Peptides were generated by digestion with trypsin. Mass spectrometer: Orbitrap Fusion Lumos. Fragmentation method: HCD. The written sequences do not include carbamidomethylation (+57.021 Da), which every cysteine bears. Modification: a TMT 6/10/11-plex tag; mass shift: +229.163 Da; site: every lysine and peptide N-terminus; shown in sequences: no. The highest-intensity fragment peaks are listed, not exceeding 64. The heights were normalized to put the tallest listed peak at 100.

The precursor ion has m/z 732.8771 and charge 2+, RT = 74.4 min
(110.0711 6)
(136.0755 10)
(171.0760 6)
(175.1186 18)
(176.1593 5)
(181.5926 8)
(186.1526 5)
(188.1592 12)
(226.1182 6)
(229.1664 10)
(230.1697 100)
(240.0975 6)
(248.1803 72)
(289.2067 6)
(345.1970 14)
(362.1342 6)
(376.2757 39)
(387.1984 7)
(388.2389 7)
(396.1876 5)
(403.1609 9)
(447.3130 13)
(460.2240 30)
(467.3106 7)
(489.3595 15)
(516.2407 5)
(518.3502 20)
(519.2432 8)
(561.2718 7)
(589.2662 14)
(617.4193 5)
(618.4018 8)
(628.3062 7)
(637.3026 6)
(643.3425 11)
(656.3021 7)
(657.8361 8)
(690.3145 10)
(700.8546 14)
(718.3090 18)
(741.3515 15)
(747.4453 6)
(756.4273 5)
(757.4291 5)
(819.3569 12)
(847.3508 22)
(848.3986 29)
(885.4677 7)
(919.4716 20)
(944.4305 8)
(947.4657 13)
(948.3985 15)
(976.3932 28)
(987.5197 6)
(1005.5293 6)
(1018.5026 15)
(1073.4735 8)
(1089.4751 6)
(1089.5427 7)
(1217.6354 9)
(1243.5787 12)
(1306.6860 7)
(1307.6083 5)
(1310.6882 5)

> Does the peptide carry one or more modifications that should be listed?
No reportable modification.

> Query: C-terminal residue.
Lysine, K.

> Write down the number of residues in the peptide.
Its length is 8 residues.

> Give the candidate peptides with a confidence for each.
DDEEEELK
Confidence: very strong, 99%
Alternative assignments: none found

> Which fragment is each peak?
376.2757 [y1] | 489.3595 [y2] | 618.4018 [y3] | 747.4453 [y4] | 1005.5293 [y6] | 345.1970 [b1] | 460.2240 [b2] | 589.2662 [b3] | 718.3090 [b4] | 847.3508 [b5] | 976.3932 [b6] | 1089.4751 [b7] | 987.5197 [y6-H2O] | 561.2718 [a3] | 690.3145 [a4] | 819.3569 [a5] | 948.3985 [a6] | 230.1697 [cleaved tag]

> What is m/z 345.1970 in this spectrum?
m/z 345.1970: b1, the first residue (D), charge 1+.

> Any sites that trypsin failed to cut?
Zero.

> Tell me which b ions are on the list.
b1, b2, b3, b4, b5, b6 and b7.